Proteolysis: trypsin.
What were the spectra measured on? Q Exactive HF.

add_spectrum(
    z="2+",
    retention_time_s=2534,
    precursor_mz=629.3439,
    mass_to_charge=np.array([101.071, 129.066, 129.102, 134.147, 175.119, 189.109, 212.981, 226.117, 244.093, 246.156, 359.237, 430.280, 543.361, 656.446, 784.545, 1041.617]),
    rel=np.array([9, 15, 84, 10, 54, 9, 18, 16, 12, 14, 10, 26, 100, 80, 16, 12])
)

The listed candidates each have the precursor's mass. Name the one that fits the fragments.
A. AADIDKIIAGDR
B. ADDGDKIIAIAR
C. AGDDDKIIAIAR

AGDDDKIIAIAR, listed as C.

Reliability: 99%
Marked peaks: y5 (543.361), y6 (656.446), y1 (175.119), y4 (430.280), y7 (784.545), b2 (129.066), y2 (246.156), b3 (244.093), y3 (359.237), a2 (101.071)